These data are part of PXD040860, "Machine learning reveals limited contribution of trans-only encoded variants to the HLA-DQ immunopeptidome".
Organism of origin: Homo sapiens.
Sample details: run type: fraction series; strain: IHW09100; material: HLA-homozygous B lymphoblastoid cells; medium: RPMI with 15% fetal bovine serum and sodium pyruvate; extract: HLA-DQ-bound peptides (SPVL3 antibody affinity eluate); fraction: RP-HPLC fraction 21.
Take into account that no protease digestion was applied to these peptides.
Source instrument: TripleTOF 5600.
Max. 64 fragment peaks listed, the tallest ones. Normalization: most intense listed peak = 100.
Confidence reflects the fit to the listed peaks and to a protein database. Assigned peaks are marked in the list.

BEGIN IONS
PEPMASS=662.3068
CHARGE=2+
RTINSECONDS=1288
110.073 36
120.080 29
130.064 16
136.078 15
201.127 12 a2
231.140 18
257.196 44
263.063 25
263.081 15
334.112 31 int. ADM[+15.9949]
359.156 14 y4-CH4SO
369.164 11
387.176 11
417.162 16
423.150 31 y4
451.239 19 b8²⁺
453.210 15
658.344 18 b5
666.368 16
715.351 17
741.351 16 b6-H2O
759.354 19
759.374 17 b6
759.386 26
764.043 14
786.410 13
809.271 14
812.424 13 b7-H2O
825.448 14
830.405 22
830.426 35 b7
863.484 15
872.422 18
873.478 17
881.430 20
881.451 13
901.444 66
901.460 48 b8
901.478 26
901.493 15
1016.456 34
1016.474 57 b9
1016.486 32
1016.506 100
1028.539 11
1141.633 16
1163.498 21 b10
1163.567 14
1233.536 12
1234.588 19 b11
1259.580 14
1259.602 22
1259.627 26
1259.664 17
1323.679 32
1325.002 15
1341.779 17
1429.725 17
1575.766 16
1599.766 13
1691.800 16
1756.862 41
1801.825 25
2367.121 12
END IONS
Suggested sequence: DLRSWTAADM[+15.9949]AA
Posterior probability: 0.99
PTMs: oxidation on M10
Calculated monoisotopic mass: 1322.5925 Da
Mass error: +4.9 ppm
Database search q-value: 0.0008
Neutral mass: 1322.599 Da
Order not fixed by the main ion series: D1-W5